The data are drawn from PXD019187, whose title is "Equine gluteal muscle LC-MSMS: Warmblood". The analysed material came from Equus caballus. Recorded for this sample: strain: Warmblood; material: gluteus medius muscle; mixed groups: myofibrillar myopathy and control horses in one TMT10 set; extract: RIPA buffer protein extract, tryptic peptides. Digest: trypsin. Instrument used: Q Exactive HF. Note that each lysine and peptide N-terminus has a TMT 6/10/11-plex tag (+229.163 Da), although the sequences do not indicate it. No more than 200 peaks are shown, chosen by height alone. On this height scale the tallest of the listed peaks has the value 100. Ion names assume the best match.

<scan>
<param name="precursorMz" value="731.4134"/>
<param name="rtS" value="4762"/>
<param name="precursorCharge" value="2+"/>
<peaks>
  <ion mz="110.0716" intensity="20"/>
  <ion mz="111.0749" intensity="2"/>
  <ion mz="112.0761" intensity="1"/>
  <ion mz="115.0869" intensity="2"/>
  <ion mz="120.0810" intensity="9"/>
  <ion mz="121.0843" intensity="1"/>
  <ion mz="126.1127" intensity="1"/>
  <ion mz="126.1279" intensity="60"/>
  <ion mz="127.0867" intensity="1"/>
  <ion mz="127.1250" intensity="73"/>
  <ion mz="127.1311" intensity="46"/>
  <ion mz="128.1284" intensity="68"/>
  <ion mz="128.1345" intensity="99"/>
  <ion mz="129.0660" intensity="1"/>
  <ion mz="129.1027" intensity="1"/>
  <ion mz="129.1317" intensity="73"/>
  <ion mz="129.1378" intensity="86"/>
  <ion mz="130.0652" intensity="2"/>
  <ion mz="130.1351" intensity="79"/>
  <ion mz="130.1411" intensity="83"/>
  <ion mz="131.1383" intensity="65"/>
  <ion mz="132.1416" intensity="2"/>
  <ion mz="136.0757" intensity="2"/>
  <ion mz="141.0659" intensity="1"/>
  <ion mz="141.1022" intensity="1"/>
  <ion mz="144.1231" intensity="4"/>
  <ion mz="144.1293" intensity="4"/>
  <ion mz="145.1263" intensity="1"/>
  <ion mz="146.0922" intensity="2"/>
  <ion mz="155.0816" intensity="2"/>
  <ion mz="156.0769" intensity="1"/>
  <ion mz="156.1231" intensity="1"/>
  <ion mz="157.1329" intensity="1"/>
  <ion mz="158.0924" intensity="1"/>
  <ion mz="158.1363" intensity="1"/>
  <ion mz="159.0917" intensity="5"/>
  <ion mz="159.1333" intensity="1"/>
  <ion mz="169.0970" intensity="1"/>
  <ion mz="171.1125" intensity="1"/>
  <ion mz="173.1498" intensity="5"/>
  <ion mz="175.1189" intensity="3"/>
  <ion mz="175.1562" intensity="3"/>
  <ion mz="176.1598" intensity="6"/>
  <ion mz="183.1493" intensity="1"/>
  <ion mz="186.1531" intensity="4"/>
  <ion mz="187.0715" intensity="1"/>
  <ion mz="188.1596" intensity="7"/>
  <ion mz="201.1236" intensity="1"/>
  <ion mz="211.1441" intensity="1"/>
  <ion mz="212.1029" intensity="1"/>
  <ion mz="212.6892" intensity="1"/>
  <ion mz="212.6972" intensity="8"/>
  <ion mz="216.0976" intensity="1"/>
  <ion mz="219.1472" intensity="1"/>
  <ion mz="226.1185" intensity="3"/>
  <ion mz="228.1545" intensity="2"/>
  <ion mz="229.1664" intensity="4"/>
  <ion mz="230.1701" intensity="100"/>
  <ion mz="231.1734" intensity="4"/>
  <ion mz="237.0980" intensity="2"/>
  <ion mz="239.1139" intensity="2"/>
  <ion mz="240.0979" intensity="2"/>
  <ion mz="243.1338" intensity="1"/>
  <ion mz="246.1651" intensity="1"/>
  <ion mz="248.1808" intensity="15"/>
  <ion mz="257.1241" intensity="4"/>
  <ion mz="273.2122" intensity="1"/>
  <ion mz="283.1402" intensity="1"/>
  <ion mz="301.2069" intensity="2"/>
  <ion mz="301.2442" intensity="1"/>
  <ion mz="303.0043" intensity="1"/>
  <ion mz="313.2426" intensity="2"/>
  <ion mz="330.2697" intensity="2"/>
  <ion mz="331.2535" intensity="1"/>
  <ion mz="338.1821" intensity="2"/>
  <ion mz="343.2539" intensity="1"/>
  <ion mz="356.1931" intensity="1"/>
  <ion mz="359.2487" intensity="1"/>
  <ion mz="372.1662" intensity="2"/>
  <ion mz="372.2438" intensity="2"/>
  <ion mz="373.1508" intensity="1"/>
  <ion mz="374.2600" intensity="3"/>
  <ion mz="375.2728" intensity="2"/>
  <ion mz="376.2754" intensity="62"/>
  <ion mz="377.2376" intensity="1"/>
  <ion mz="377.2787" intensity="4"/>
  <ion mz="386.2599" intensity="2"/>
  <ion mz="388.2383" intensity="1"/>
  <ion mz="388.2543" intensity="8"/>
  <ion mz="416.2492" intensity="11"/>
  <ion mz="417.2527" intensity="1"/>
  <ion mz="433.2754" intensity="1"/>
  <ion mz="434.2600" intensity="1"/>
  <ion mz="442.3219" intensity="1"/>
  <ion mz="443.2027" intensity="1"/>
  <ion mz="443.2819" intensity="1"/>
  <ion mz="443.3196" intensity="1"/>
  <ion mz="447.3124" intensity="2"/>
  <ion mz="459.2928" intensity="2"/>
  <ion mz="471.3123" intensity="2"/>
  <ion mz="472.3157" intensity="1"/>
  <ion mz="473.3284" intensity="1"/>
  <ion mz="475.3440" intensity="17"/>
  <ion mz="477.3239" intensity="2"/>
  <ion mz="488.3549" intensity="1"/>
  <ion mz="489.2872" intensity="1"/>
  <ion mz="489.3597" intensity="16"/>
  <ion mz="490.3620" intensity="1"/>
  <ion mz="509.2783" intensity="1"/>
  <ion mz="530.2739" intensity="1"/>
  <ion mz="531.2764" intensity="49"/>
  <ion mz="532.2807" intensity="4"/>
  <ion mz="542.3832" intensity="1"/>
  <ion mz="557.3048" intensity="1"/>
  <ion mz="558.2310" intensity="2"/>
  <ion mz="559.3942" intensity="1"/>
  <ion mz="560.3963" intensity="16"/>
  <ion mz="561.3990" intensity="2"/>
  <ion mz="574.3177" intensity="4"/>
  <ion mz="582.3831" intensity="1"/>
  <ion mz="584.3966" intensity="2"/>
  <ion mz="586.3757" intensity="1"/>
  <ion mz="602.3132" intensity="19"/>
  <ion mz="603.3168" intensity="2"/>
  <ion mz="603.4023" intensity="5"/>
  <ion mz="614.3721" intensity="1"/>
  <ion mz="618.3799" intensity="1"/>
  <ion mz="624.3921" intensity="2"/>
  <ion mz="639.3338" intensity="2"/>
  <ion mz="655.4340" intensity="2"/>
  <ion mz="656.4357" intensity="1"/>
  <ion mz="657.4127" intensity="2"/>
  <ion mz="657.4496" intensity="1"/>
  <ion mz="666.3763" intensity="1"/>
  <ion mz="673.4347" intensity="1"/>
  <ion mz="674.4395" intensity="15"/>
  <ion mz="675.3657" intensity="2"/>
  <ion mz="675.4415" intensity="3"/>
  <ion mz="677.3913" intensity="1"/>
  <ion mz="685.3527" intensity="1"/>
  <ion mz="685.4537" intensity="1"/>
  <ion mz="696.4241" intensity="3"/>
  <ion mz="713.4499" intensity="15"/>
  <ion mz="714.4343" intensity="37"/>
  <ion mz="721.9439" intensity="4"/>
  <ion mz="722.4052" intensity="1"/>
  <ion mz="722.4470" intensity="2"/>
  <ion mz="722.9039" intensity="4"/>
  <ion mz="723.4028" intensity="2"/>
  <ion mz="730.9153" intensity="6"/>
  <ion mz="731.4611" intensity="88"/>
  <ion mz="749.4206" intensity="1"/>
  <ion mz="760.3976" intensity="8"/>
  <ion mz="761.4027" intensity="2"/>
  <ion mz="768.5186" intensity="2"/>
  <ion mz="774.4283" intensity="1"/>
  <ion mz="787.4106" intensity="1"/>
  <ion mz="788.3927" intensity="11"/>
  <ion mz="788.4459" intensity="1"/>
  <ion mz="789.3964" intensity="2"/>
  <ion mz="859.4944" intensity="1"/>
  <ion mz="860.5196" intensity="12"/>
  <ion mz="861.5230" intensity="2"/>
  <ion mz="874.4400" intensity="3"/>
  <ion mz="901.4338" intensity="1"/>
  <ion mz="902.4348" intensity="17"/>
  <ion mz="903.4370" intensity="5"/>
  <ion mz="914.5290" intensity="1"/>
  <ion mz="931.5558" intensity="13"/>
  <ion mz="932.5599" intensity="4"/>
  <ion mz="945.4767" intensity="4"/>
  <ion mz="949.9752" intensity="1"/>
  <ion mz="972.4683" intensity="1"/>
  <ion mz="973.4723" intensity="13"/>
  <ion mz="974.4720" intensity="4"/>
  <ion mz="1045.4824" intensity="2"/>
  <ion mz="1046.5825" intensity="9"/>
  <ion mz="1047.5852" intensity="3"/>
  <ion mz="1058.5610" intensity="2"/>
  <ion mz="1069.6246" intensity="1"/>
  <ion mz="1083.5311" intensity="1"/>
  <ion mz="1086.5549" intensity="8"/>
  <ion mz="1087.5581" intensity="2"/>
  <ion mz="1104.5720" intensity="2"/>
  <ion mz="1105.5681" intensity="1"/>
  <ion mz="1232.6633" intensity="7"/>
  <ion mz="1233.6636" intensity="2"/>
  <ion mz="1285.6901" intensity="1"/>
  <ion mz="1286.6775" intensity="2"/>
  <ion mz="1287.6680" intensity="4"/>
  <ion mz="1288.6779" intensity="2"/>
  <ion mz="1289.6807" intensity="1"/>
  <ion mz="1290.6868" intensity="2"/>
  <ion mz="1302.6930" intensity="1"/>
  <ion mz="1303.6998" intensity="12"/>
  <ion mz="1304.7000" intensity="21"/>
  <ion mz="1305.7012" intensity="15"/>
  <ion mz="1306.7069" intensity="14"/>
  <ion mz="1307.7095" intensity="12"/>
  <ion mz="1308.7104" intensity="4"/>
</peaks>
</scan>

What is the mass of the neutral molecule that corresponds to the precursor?
In daltons, 1460.812, from (m/z − 1.00728) × 2.

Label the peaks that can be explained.
376.2754: y1, 489.3597: y2, 560.3963: y3, 674.4395: y4, 860.5196: y5, 931.5558: y6, 1046.5825: y7, 416.2492: b1, 531.2764: b2, 602.3132: b3, 788.3927: b4, 902.4348: b5, 973.4723: b6, 1086.5549: b7, 359.2487: y1-NH3, 542.3832: y3-H2O, 656.4357: y4-H2O, 657.4127: y4-NH3, 914.5290: y6-NH3, 388.2543: a1, 574.3177: a3, 760.3976: a4, 874.4400: a5, 945.4767: a6, 1058.5610: a7, 722.4052: prec-H2O^2, 722.9039: prec-NH3^2, 187.0715: internal DA, 372.1662: internal AWN, 373.1508: internal DAW, 443.2027: internal AWNA, 159.0917: imm W, 230.1701: whole tag, 126.1279: reporter, 127.1250: reporter, 127.1311: reporter, 128.1284: reporter, 128.1345: reporter, 129.1317: reporter, 129.1378: reporter, 130.1351: reporter, 130.1411: reporter, 131.1383: reporter, 132.1416: reporter M+1, 231.1734: whole tag M+1, 377.2787: y1 M+1, 417.2527: b1 M+1, 490.3620: y2 M+1, 532.2807: b2 M+1, 561.3990: y3 M+1, 603.3168: b3 M+1, 657.4496: y4-H2O M+1, 675.4415: y4 M+1, 723.4028: prec-NH3^2 M+1, 761.4027: a4 M+1, 789.3964: b4 M+1, 861.5230: y5 M+1, 903.4370: b5 M+1, 932.5599: y6 M+1, 974.4720: b6 M+1, 1047.5852: y7 M+1, 1087.5581: b7 M+1

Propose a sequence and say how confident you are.
1. WDAWNALK | 0.99

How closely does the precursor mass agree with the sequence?
Taking 731.4164 as the calculated m/z, the error equals -4.1 ppm.

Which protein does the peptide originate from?
Acyl-CoA-binding protein (DBI, A0A5F5PJZ0), residues 117 to 124.

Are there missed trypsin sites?
No missed cleavages.